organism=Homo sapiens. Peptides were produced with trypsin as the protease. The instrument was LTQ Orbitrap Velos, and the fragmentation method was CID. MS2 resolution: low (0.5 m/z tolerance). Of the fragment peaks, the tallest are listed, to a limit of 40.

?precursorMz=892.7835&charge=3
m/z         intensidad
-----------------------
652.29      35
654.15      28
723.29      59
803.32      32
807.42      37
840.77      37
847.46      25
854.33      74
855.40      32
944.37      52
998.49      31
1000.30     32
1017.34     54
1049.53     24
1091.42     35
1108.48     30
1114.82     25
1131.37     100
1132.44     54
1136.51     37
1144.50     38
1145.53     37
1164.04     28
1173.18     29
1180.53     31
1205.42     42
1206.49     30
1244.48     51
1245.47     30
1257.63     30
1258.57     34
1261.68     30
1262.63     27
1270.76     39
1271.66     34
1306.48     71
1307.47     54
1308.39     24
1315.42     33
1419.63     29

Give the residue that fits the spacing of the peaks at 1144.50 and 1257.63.
Gap of 113.13 observed, consistent with residue mass 113.08 for leucine or isoleucine (L/I).

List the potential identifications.
K[Label:13C(6)15N(2)]PVEGYDISFLITNFHTEQMYK[Label:13C(6)15N(2)]
Chance of being right: 99%

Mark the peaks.
y10 at 1306.48, y10 M+1 at 1307.47, y7 at 944.37, y9 at 1205.42, y21²⁺ at 1270.76, b10 at 1144.50, y6 at 807.42, y13²⁺ at 840.77, y8 at 1091.42, b20²⁺ at 1180.53, y16²⁺ at 998.49, y9 M+1 at 1206.49, b11 at 1257.63, b21²⁺ or y21-H2O²⁺ at 1261.68, y18²⁺ at 1108.48, y11 at 1419.63, y19-NH3²⁺ or y19-H2O²⁺ at 1164.04, y10²⁺ or a6 at 654.15, b19²⁺ at 1114.82, y21³⁺ at 847.46

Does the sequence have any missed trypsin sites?
No.